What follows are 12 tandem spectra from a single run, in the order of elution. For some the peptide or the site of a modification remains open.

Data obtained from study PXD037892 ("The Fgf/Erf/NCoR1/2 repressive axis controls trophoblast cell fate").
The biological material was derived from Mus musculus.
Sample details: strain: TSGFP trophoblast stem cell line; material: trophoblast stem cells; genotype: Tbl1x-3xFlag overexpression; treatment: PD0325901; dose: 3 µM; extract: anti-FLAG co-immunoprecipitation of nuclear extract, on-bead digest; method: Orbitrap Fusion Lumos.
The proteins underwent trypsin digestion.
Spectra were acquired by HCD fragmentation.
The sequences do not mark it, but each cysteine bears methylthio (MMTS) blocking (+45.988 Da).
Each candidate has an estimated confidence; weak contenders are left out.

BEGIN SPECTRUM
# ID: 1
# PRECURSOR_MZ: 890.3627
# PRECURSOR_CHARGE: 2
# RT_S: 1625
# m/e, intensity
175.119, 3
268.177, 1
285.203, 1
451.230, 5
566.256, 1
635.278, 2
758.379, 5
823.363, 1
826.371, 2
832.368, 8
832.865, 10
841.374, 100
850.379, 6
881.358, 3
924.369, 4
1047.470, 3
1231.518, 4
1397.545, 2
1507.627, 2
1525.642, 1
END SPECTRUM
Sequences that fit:
  RKPSSSDSSDS[Phospho]DFER - 95%
Calculated mass: 1778.7109 Da
Stretches of unproven order: R1-K2, P3-D7, S8-D10, F13-E14
Matched peaks:
175.119	y1+
268.177	b2-NH3+
285.203	b2+
451.230	y3+
566.256	y4+
635.278	y5-H3PO4+
758.379	b7+
841.374	precursor-H3PO4++
881.358	precursor-H2O++
924.369	y8-H3PO4+
1047.470	b10+
1231.518	b12-H3PO4+
1397.545	y13-H3PO4+
1507.627	b14-H3PO4+
1525.642	y14-H3PO4+

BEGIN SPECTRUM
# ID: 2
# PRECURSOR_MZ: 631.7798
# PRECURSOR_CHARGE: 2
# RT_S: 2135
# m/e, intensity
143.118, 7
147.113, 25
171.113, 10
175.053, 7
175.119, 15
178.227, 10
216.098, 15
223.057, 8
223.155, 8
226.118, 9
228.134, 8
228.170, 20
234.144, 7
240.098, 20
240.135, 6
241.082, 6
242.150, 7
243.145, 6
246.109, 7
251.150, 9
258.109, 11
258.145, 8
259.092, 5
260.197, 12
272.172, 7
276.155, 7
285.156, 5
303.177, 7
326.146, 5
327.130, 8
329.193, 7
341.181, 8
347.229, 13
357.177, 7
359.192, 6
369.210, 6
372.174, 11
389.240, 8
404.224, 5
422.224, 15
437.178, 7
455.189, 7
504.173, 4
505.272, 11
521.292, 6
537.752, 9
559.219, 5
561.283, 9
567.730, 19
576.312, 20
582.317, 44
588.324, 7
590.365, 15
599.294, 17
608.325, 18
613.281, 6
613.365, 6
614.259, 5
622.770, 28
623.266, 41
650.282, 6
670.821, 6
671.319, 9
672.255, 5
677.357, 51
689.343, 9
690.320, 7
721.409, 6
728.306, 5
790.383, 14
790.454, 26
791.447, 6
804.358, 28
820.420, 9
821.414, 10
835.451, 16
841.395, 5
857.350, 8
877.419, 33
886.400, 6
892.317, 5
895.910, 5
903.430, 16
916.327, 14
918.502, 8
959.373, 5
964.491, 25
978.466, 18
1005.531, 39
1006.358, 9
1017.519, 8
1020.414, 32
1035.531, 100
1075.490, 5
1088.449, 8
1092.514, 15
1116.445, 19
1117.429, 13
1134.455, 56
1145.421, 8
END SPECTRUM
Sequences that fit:
  KNYEDEDSLK + a sodium ion in place of a proton (+21.982 Da) (site open) - 90%
Matched peaks:
147.113	y1+
226.118	b2-NH3+
243.145	b2+
260.197	y2+
347.229	y3+
559.219	y9-NH3++
567.730	y9++
613.281	y5+
622.770	precursor-H2O++
623.266	precursor-NH3++
650.282	b5+
728.306	y6+
857.350	y7+
916.327	b7+
1020.414	y8+
1088.449	a9+
1116.445	b9+
1117.429	y9-NH3+
1134.455	y9+

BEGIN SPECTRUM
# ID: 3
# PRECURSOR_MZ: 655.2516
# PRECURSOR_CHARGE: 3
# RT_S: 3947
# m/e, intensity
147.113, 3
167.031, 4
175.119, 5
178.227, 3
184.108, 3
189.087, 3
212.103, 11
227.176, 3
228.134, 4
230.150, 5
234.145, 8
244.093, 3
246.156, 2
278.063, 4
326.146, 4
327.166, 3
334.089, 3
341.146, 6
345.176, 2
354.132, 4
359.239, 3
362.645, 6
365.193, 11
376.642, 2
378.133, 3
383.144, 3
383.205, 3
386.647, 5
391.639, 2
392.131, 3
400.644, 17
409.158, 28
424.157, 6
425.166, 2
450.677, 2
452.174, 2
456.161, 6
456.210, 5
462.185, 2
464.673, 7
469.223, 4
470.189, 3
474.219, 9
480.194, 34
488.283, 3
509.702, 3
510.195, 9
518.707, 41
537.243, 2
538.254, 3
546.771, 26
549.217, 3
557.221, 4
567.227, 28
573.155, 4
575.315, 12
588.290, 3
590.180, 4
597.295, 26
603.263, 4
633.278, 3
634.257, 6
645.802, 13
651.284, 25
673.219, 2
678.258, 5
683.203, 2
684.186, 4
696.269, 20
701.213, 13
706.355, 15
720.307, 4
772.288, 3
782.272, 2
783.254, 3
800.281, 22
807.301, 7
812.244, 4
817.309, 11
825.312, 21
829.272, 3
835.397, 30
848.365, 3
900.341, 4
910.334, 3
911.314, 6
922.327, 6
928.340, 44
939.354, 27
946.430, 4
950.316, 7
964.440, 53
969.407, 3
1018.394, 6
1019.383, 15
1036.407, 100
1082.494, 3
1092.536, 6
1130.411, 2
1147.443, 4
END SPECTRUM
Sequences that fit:
  VQHN[Deamidated]GNCQPNEESPCSK - 95%
Calculated mass: 1962.7329 Da
Stretches of unproven order: V1-Q2, N4-G5
Matched peaks:
147.113	y1+
184.108	PN-CO internal
212.103	PN internal
228.134	b2+
234.145	y2+
244.093	NE internal
278.063	CQ internal
326.146	b6++
334.089	SPC internal
341.146	PNE internal
365.193	b3+
383.144	y3+
391.639	b7-H2O++
392.131	b7-NH3++
400.644	b7++
424.157	HN[Deamidated]GN internal
456.161	b8-NH3++
462.185	y4-H2O+
464.673	b8++
470.189	PNEE internal
480.194	y4+
509.702	y9-H2O++
510.195	y9-NH3++
518.707	y9++
537.243	b5+
549.217	y5-H2O+
557.221	PNEES internal
567.227	y5+
633.278	b6-H2O+
634.257	b6-NH3+
651.284	b6+
678.258	y6-H2O+
696.269	y6+
772.288	a7+
782.272	b7-H2O+
783.254	b7-NH3+
800.281	b7+
807.301	y7-H2O+
825.312	y7+
900.341	a8+
910.334	b8-H2O+
911.314	b8-NH3+
922.327	y8-NH3+
928.340	b8+
939.354	y8+
1018.394	y9-H2O+
1019.383	y9-NH3+
1036.407	y9+
1147.443	y10-NH3+

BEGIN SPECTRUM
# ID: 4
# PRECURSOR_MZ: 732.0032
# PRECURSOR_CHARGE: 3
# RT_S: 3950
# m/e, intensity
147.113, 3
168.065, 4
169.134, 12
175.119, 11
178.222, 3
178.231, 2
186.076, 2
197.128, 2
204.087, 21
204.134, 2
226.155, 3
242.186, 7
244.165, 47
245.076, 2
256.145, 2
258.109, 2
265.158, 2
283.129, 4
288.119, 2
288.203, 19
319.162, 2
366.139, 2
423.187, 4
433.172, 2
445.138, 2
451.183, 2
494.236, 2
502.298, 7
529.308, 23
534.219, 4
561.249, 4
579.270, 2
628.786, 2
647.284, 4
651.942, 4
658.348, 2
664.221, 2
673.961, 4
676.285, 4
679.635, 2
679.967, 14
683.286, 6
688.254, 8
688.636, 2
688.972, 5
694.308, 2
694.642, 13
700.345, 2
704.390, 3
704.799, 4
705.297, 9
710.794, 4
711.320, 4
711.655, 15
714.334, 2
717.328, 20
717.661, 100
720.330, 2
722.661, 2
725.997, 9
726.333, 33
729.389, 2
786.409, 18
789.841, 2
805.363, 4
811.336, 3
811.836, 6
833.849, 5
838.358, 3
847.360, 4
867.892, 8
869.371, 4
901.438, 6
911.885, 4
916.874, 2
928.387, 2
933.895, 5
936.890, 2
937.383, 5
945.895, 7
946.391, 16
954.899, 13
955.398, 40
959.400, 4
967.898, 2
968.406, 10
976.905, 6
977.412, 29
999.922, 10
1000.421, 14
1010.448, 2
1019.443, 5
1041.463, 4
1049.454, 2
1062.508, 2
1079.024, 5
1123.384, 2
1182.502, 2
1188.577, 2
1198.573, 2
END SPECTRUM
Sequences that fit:
  IKSENVEGTPAEDGAEPGSLR, carrying a calcium ion in place of two protons (+37.947 Da) at an undetermined site - 90%
Matched peaks:
175.119	y1+
242.186	b2+
258.109	GAE internal
265.158	y5++
288.203	y2+
529.308	y5+
647.284	b12++
658.348	y6+
694.308	y20+++
704.799	b13++
725.997	precursor-H2O+++
726.333	precursor-NH3+++
729.389	y7+
786.409	y8+
838.358	b7+
901.438	y9+
967.898	y19-H2O++
968.406	y19-NH3++
976.905	y19++
1010.448	b20++
1198.573	y12+

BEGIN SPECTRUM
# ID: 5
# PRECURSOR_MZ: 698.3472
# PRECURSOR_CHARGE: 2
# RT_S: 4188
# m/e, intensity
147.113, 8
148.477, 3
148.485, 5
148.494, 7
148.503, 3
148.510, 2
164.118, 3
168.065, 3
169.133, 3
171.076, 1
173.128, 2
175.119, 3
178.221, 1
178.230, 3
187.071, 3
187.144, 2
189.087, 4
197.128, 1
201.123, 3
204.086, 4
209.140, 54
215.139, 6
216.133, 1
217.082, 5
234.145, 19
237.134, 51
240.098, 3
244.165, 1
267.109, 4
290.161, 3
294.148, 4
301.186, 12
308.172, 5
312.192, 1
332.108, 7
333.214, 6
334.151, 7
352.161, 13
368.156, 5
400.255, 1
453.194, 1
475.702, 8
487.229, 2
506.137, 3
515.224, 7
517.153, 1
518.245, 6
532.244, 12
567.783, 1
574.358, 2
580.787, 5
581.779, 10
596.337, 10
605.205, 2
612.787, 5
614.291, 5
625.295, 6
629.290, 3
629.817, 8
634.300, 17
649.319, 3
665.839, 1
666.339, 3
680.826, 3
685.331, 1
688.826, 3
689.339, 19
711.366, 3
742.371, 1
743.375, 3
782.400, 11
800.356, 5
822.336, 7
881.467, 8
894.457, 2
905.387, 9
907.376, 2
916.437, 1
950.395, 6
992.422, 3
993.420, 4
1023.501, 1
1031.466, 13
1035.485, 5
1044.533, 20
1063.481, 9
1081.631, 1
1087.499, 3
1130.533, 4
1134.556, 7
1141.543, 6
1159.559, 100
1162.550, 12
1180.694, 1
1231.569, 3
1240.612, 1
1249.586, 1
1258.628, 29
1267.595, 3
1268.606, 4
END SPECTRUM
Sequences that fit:
  HVDYVADQIVSK with a sodium ion in place of a proton (+21.982 Da) (unlocalised) - 90%
Matched peaks:
147.113	y1+
209.140	a2+
216.133	y2-H2O+
234.145	y2+
237.134	b2+
333.214	y3+
334.151	b3-H2O+
352.161	b3+
475.702	b8++
487.229	a4+
515.224	b4+
532.244	b9++
574.358	y5+
581.779	b10++
614.291	b5+
625.295	b11++
629.817	y11++
685.331	b6+
689.339	precursor-H2O++
711.366	y6+
782.400	y7+
822.336	b7+
881.467	y8+
950.395	b8+
1035.485	a9+
1044.533	y9+
1063.481	b9+
1134.556	a10+
1141.543	y10-H2O+
1159.559	y10+
1162.550	b10+
1231.569	b11-H2O+
1240.612	y11-H2O+
1249.586	b11+
1258.628	y11+

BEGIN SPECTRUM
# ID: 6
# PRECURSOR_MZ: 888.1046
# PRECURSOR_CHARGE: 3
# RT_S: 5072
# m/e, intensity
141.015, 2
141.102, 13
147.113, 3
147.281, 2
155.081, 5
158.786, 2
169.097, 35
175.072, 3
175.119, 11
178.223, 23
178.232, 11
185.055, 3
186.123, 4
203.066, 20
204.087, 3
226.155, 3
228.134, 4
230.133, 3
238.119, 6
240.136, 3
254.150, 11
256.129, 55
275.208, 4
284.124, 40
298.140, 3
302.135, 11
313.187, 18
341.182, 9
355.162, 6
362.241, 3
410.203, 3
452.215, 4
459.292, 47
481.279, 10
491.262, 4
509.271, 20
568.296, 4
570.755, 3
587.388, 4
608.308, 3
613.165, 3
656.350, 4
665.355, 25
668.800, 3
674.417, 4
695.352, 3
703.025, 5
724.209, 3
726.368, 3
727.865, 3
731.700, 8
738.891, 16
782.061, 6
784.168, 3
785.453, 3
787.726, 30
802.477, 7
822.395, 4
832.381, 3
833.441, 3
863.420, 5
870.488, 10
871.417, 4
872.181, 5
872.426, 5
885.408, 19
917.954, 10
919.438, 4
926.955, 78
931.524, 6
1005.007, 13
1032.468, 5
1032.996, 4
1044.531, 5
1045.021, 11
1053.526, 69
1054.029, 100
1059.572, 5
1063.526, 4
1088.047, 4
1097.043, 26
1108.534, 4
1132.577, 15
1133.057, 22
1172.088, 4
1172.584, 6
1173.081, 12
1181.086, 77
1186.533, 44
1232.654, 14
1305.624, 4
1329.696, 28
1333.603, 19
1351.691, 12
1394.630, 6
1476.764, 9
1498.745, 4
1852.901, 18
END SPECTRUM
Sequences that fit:
  DSVPASPGVPAADFPAETEQSKPSKK plus a sodium ion in place of a proton (+21.982 Da), site not determined - 90%
Matched peaks:
141.102	PA-CO internal
147.113	y1+
155.081	PG internal
169.097	PA internal
175.072	a2+
185.055	b2-H2O+
203.066	b2+
226.155	KP internal
238.119	PAS-H2O internal
240.136	PAA internal
254.150	PGV internal
256.129	PAS internal
275.208	y2+
284.124	b3-H2O+
298.140	PAE internal
302.135	b3+
313.187	SKP internal
341.182	SPGV internal
362.241	y3+
410.203	PASPG internal
452.215	b5-H2O+
459.292	y4+
509.271	PASPGV internal
587.388	y5+
608.308	y11-NH3++
656.350	y12-H2O++
665.355	y12++
674.417	y6+
738.891	y13++
785.453	y7-NH3+
787.726	y23+++
802.477	y7+
917.954	y17-H2O++
926.955	y17++
931.524	y8+
1005.007	y19++
1044.531	y20-H2O++
1045.021	y20-NH3++
1053.526	y20++
1054.029	y20++ isotope
1088.047	y21-H2O++
1097.043	y21++
1172.088	y23-H2O++
1172.584	y23-NH3++
1173.081	y23-NH3++ isotope
1181.086	y23++
1186.533	b13+
1232.654	y11+
1329.696	y12+
1333.603	b14+
1476.764	y13+
1852.901	y17+

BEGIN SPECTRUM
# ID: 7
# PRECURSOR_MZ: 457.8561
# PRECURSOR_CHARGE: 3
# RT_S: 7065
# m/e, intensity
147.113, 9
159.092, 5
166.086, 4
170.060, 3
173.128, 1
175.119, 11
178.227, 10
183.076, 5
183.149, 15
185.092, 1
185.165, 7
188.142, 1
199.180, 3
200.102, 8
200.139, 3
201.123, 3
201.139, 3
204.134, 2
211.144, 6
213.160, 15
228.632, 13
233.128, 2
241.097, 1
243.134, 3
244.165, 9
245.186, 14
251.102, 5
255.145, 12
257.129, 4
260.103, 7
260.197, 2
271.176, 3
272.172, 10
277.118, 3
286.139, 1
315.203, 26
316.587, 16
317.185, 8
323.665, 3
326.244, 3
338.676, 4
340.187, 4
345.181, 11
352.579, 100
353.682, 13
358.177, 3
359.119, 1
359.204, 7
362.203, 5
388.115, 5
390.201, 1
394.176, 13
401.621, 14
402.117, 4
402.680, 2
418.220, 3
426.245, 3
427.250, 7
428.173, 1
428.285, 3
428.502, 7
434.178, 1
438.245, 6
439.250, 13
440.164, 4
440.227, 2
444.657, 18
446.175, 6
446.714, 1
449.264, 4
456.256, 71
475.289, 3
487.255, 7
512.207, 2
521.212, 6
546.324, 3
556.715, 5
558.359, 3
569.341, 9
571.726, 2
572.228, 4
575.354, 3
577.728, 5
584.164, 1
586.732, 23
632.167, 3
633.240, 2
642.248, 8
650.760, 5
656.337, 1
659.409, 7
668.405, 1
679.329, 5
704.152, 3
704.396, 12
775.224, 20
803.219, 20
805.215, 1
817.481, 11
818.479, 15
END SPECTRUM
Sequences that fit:
  AQMCADVLPSPR + a calcium ion in place of two protons (+37.947 Da) (site open) - 90%
Matched peaks:
175.119	y1+
183.076	b2-NH3+
200.102	b2+
228.632	y4++
255.145	y2-NH3+
272.172	y2+
359.204	y3+
402.680	y7-NH3++
434.178	y11+++
438.245	y4-H2O+
446.714	y8++
456.256	y4+
512.207	y9-H2O++
521.212	y9++
569.341	y5+
577.728	y10-H2O++
586.732	y10++
642.248	y11-NH3++
650.760	y11++
668.405	y6+
704.152	b6+
775.224	a7+
803.219	b7+

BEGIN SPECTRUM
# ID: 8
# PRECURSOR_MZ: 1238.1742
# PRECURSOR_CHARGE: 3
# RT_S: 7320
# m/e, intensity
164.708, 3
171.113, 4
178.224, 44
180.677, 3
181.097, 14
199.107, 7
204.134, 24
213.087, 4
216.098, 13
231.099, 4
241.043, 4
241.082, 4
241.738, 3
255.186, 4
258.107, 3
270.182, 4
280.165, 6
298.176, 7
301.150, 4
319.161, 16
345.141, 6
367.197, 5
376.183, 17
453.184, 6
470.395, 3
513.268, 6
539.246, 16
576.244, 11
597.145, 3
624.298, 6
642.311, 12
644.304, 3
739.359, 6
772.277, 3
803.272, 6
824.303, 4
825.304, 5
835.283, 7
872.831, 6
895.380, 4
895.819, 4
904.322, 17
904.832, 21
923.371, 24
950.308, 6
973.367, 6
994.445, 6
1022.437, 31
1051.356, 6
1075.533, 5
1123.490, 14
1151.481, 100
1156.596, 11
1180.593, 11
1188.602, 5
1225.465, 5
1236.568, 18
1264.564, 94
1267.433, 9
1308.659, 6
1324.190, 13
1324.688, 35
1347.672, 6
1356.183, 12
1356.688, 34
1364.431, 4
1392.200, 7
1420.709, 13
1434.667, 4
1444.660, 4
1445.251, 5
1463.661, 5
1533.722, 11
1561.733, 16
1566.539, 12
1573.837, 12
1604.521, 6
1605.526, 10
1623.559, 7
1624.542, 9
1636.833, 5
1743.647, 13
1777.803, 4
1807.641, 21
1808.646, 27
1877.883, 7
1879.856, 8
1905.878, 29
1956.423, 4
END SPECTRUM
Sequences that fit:
  RCSETGGSVVELPTVSQEPSGPSDSETDCM[Oxidation]YGN[Deamidated]GK - 98%
Calculated mass: 3711.4991 Da
Stretches of unproven order: R1-S8, P13-V15, S16-E18, P19-S20, P22-D24, S25-E26, C29-M30, G34-K35
Matched peaks:
171.113	PT-CO internal
181.097	PT-H2O internal
199.107	PT internal
204.134	y2+
213.087	ET-H2O internal
216.098	SQ internal
231.099	ET internal
258.107	QE internal
280.165	PTV-H2O internal
298.176	PTV internal
301.150	y3-H2O+
319.161	y3+
345.141	SQE internal
376.183	y4+
453.184	b9-H2O++
513.268	PTVSQ internal
539.246	y5+
576.244	b11++
642.311	PTVSQE internal
803.272	y15-H2O++
824.303	b8+
835.283	y7+
895.380	a9+
895.819	y17-NH3++
904.322	y17++
923.371	b9+
950.308	y8+
994.445	a10+
1022.437	b10+
1051.356	y9+
1123.490	a11+
1151.481	b11+
1236.568	a12+
1264.564	b12+
1267.433	y11+
1444.660	b14-H2O+
1561.733	b15+
1566.539	y14+
1623.559	y15+
1743.647	y17-CH4SO+
1807.641	y17+
1808.646	y17+ isotope
1877.883	a18+
1905.878	b18+

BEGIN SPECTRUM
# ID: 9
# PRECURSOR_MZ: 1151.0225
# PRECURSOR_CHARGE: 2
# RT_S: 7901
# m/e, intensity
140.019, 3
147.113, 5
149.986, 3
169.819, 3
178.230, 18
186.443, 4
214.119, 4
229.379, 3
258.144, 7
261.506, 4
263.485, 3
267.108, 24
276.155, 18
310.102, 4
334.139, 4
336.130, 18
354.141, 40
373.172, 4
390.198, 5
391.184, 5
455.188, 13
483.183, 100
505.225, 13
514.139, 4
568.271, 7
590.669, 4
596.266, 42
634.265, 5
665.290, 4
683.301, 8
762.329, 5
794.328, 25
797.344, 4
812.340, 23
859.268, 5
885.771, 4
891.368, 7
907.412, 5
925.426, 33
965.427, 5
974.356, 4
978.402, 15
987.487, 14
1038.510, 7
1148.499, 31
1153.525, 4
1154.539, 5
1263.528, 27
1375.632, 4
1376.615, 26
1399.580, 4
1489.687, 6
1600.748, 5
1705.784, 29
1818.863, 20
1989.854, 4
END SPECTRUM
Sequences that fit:
  SEHEISEIIDGLSEQEN[Deamidated]NEK - 50%
  SEHEISEIIDGLSEQENN[Deamidated]EK - 45%
The peaks do not settle the modification site.
Matched peaks (best match):
147.113	y1+
258.144	y2-H2O+
267.108	EH internal
276.155	y2+
336.130	b3-H2O+
354.141	b3+
373.172	y3-NH3+
390.198	y3+
455.188	a4+
483.183	b4+
505.225	y4+
568.271	b10-H2O++
596.266	b5+
634.265	y5+
665.290	b6-H2O+
683.301	b6+
762.329	y6+
794.328	b7-H2O+
812.340	b7+
891.368	y7+
907.412	b8-H2O+
925.426	b8+
978.402	y8+
1038.510	b9+
1148.499	y10+
1153.525	b10+
1263.528	y11+
1376.615	y12+
1489.687	y13+
1600.748	y14-H2O+
1705.784	y15+
1818.863	y16+

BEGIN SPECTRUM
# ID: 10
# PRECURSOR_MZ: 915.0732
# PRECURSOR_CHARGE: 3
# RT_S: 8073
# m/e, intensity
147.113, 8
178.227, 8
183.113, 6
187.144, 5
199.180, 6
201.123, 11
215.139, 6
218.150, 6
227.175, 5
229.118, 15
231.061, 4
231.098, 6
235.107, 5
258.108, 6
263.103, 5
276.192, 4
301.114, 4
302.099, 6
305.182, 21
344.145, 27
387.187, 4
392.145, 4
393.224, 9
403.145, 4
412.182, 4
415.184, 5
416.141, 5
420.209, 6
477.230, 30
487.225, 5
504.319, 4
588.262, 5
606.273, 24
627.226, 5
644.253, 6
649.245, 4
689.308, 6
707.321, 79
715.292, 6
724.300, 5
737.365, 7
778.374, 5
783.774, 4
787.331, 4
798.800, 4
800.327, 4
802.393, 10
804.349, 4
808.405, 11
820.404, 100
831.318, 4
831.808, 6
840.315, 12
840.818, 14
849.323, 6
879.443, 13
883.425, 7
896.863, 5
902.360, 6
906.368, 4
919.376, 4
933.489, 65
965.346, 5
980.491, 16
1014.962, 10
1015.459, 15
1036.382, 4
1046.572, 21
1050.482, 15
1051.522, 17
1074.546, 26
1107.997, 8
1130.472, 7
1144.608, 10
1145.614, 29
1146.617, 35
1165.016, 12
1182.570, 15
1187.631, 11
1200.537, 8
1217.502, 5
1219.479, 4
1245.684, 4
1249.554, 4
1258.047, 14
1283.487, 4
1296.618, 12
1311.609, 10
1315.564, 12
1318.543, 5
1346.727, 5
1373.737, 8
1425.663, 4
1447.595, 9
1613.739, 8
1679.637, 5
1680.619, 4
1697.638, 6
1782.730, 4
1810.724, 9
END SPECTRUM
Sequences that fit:
  LDDANDAGSRN[Deamidated]STECTLILTEGDSAK - 95%
Calculated mass: 2742.1960 Da
Stretches of unproven order: G8-N11
Matched peaks:
147.113	y1+
187.144	TL-CO internal
199.180	LI-CO internal
201.123	a2+
215.139	TL internal
218.150	y2+
227.175	LI internal
229.118	b2+
231.061	DD internal
231.098	TE internal
301.114	DAN internal
302.099	DDA internal
305.182	y3+
344.145	b3+
387.187	a4+
403.145	TEGD internal
415.184	b4+
416.141	DDAN internal
420.209	y4+
477.230	y5+
588.262	y6-H2O+
606.273	y6+
627.226	b6-NH3+
644.253	b6+
689.308	y7-H2O+
707.321	y7+
715.292	b7+
724.300	b14++
798.800	b15++
802.393	y8-H2O+
820.404	y8+
840.315	b16-H2O++
840.818	b16-H2O++ isotope
849.323	b16++
896.863	b17-H2O++
933.489	y9+
1014.962	y19++
1015.459	y19++ isotope
1046.572	y10+
1050.482	y20++
1107.997	y21++
1130.472	b11+
1165.016	y22++
1200.537	y23++
1217.502	b12+
1258.047	y24++
1296.618	y12+
1315.564	y25++
1318.543	b13+
1425.663	y13+
1447.595	b14+
1613.739	y15+
1679.637	b16-H2O+
1680.619	b16-NH3+
1697.638	b16+
1782.730	a17+
1810.724	b17+

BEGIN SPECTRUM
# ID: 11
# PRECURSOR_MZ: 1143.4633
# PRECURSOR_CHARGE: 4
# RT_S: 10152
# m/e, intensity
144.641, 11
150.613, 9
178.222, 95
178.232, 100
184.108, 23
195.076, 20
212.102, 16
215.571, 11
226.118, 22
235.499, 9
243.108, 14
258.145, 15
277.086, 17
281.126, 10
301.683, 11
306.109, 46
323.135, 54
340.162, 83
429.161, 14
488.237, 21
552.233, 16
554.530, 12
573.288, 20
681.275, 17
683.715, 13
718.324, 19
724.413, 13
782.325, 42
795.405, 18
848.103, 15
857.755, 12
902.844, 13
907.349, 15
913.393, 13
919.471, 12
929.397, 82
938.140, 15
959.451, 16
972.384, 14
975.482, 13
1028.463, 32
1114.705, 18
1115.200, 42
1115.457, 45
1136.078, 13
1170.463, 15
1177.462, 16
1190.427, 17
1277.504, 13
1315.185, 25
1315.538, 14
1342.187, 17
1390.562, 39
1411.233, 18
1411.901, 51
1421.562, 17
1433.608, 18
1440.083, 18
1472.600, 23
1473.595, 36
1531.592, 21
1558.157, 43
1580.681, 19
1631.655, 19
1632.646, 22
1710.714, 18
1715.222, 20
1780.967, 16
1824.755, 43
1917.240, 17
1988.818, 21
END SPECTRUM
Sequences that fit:
  NPQNSAQTADGSHCAVSDVEMQEHYDEFFEEVFTEM[Oxidation]EEK as its M+1 isotope - 45%
  NPQN[Deamidated]SAQTADGSHCAVSDVEMQEHYDEFFEEVFTEM[Oxidation]EEK - 25%
  NPQNSAQ[Deamidated]TADGSHCAVSDVEMQEHYDEFFEEVFTEM[Oxidation]EEK - 10%
  NPQNSAQTADGSHCAVSDVEMQ[Deamidated]EHYDEFFEEVFTEM[Oxidation]EEK - 10%
Deamidation and a 13C precursor both add about 1 Da.
Matched peaks (best match):
184.108	a2+
195.076	b2-NH3+
212.102	b2+
258.145	y2-H2O+
323.135	b3-NH3+
340.162	b3+
488.237	y4-CH4SO+
552.233	y4+
681.275	y5+
718.324	y6-CH4SO+
782.325	y6+
929.397	y7+
1028.463	y8+
1114.705	y38++++
1277.504	y32+++
1433.608	y11+
1580.681	y12+
1631.655	y26++
1824.755	y14+

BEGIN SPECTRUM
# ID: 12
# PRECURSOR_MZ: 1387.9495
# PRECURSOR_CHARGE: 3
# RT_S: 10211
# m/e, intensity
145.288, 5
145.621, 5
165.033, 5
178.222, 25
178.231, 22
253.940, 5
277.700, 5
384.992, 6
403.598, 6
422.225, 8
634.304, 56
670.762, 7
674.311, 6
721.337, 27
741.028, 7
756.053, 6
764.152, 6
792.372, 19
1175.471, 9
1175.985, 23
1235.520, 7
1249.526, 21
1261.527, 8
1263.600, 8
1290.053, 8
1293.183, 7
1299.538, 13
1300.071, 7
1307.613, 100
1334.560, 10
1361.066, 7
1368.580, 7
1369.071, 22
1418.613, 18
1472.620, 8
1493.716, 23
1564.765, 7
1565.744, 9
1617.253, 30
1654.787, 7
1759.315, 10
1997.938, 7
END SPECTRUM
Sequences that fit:
  SASYCSPSVPVHFN[Deamidated]IQQDCGHFVASVPSSMLASPDTSSK as its M+1 isotope - 40%
  SASYCSPSVPVHFNIQQDCGHFVASVPSSMLASPDTSSK as its M+2 isotope - 15%
  SASYCSPSVPVHFNIQ[Deamidated]QDCGHFVASVPSSMLASPDTSSK as its M+1 isotope - 15%
  SASYCSPSVPVHFNIQQ[Deamidated]DCGHFVASVPSSMLASPDTSSK as its M+1 isotope - 15%
Deamidation and a 13C precursor both add about 1 Da.
Matched peaks (best match):
422.225	y4+
634.304	y6+
721.337	y7+
792.372	y8+
1175.985	b21++
1249.526	b22++
1261.527	b12+
1290.053	b23-H2O++
1307.613	y13+
1334.560	b24++
1368.580	y26-NH3++
1369.071	b25-H2O++
1418.613	b26-H2O++
1493.716	y15+
1564.765	y16+
1617.253	y30++